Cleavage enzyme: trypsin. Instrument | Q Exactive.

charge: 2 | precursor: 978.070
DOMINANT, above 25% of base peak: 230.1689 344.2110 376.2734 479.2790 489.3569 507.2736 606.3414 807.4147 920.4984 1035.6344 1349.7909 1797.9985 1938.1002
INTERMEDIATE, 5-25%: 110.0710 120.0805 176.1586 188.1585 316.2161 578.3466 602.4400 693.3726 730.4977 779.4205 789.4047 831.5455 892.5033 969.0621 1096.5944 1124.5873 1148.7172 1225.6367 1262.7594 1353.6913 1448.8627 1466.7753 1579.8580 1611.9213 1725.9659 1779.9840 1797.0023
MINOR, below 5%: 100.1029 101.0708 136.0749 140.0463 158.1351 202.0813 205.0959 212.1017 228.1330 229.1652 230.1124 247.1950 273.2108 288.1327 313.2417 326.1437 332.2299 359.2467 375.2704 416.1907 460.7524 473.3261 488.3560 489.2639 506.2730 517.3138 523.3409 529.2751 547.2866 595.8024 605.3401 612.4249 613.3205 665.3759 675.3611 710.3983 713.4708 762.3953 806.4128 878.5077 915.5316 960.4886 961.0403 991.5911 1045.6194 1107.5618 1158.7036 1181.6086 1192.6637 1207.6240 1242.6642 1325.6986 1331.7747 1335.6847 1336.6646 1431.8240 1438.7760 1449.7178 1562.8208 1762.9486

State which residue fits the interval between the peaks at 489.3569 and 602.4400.
The gap amounts to 113.0831; the matching residue is leucine or isoleucine (L/I) at residue mass 113.0841.

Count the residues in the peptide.
Number of residues: 13.

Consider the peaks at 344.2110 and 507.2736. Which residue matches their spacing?
The spacing of 163.0626 matches tyrosine (Y), whose residue mass is 163.0633.

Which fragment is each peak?
376.27 y1; 489.36 y2; 602.44 y3; 730.50 y4; 831.55 y5; 1035.63 y7; 1148.72 y8; 1262.76 y9; 1349.79 y10; 1448.86 y11; 1611.92 y12; 344.21 b1; 507.27 b2; 606.34 b3; 693.37 b4; 807.41 b5; 920.50 b6; 1124.59 b8; 1225.64 b9; 1353.69 b10; 1466.78 b11; 1579.86 b12; 359.25 y1-NH3; 713.47 y4-NH3; 1331.77 y10-H2O; 1431.82 y11-NH3; 489.26 b2-H2O; 675.36 b4-H2O; 789.40 b5-H2O; 960.49 b7-NH3; 1107.56 b8-NH3; 1207.62 b9-H2O; 1335.68 b10-H2O; 1336.66 b10-NH3; 1562.82 b12-NH3; 316.22 a1; 479.28 a2; 578.35 a3; 665.38 a4; 779.42 a5; 892.50 a6; 1096.59 a8; 1325.70 a10; 1438.78 a11; 969.06 precursor-H2O++; 202.08 int SN; 205.10 int GF; 212.10 int TQ-H2O; 228.13 int NL; 230.11 int TQ; 101.07 Imm-Q; 120.08 Imm-F; 136.07 Imm-Y; 230.17 whole tag

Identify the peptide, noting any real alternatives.
(tmt)-NYVSNLGFTQILK(tmt) - 99%

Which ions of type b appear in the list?
b1, b2, b3, b4, b5, b6, b8, b9, b10, b11 and b12.

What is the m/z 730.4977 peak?
The peak at m/z 730.4977 is y4: the last 4 residues (QILK), charge 1+.

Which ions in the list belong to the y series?
y1, y2, y3, y4, y5, y7, y8, y9, y10, y11 and y12.